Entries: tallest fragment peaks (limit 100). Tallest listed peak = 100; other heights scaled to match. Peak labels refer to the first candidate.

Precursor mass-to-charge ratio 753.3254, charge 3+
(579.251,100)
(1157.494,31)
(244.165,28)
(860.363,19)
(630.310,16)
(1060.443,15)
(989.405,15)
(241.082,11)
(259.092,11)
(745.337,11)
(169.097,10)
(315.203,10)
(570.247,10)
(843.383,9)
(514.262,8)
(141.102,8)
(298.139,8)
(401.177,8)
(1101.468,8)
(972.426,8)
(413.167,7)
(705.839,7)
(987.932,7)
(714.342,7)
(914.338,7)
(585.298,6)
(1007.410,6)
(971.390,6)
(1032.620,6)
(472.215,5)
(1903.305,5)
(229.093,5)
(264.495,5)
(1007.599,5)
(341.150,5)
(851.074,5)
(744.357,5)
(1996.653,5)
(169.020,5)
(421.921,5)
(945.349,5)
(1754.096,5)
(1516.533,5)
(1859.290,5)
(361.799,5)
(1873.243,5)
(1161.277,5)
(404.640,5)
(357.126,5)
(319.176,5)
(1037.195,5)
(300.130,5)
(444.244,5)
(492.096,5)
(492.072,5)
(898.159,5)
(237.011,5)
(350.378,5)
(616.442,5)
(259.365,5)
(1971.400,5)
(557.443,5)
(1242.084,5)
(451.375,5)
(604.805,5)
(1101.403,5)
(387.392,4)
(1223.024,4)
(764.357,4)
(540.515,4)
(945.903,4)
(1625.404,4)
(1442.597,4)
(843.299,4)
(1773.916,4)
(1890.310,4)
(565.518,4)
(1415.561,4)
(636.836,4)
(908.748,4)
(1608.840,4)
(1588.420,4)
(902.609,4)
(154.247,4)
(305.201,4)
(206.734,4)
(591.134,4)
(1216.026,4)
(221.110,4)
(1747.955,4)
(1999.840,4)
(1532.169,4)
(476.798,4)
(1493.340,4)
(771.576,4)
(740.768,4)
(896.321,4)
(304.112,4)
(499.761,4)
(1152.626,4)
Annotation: internal-PA-CO at 141.102 | internal-PA at 169.097 | internal-NN at 229.093 | internal-EE-H2O at 241.082 | y2 at 244.165 | internal-EE at 259.092 | internal-EPA at 298.139 | internal-NNA at 300.130 | y3 at 315.203 | internal-TNNA at 401.177 | internal-PAED at 413.167 | y4 at 444.244 | b5 at 514.262 | y11-H2O++ at 570.247 | y11++ at 579.251 | b6 at 585.298 | y6 at 630.310 | b7 at 714.342 | y7 at 745.337 | b8 at 843.383 | y8 at 860.363 | y9-H2O at 971.390 | b9 at 972.426 | y9 at 989.405 | y10 at 1060.443 | b10 at 1101.468 | y11 at 1157.494
Hits:
1. ITNNAAEEEEPAEDDGEEAPK 99%
Elemental formula: C91H140N24O43
Monoisotopic mass: 2256.9506 Da
From protein: Plastid lipid-associated protein/fibrillin conserved domain-containing protein (CHLRE_07g325736v5, A0A2K3DJF7)
Residues: 260-280
Protein's organism: Chlamydomonas reinhardtii
Observed mass: 2256.954 Da
Order not shown by the fragments: I1-A5, G16-E17, P20-K21

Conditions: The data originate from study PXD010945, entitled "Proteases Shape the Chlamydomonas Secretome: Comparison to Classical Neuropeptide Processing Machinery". The specimen is from Chlamydomonas reinhardtii. Recorded for this sample: material: soluble secretome of mating gametes; extract: SDS-PAGE gel slice, tryptic digest. Digested with trypsin. Instrument = Orbitrap Fusion.